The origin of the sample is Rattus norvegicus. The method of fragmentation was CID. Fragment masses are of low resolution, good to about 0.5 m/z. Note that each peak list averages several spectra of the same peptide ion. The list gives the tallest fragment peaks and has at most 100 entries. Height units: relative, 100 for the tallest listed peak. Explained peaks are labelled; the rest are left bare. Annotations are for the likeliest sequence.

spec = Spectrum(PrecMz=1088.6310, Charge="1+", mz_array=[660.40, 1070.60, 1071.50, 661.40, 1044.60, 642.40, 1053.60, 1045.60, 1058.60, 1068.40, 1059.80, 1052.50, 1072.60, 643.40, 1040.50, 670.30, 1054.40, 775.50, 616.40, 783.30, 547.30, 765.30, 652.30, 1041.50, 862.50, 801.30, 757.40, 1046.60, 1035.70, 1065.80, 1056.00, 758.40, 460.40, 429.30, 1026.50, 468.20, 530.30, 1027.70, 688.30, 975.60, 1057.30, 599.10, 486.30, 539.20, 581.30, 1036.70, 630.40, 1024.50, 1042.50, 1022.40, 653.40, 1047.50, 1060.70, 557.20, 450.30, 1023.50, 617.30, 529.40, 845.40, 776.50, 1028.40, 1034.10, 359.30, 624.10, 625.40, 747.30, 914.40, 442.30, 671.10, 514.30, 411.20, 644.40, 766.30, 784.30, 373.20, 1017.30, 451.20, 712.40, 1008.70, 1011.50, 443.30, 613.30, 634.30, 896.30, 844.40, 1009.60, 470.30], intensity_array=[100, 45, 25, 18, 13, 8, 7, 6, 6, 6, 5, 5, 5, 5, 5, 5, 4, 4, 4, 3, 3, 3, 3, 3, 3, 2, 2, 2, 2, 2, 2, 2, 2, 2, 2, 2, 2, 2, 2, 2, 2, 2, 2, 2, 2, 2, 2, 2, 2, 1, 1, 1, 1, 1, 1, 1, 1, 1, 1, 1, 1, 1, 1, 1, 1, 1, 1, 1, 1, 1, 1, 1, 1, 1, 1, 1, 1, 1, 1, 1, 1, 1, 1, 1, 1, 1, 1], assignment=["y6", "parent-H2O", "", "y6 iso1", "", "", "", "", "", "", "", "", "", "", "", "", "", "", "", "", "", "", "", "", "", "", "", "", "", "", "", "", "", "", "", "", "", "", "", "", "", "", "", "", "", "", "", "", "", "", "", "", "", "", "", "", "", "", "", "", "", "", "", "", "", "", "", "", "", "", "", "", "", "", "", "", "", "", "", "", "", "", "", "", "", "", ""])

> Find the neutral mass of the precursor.
1087.624 Da. Working: subtract the proton mass 1.00728 from the m/z, then multiply by 1.

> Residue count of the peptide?
The peptide is 10 residues long.

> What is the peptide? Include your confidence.
- LLSDISTALR	secure, 99%